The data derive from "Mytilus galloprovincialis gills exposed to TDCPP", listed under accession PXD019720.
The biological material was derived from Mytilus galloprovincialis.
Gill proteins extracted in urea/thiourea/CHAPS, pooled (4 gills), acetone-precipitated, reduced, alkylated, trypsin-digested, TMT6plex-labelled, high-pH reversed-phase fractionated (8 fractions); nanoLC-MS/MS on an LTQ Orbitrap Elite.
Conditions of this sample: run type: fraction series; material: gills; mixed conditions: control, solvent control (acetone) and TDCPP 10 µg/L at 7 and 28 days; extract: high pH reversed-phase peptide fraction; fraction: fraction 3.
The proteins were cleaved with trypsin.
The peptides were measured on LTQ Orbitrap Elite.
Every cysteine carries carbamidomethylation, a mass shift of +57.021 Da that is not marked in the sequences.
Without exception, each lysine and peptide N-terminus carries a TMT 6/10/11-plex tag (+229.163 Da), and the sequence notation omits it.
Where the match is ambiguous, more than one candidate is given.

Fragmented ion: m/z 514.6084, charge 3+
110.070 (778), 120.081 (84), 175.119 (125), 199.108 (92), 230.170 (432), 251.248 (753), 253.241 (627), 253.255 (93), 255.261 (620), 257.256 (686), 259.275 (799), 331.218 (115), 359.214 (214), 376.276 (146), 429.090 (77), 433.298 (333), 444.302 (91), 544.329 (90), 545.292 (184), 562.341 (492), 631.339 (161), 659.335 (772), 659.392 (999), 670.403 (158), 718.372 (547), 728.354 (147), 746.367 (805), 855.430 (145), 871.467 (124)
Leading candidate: EWNSHPEGK
How sure: firm
Also possible: -
Modifications: only the fixed ones
Mass error: -0.4 ppm
Explained intensity: 58%
Bonds covered: 8 of 8
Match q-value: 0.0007
Observed mass: 1540.803 Da
Fragment matches: 110.070 imm H; 230.170 cleaved tag; 331.218 a1; 359.214 b1; 376.276 y1; 433.298 y2; 544.329 y3-H2O; 545.292 b2; 562.341 y3; 631.339 a3; 659.335 b3; 659.392 y4; 718.372 a4; 728.354 b4-H2O; 746.367 b4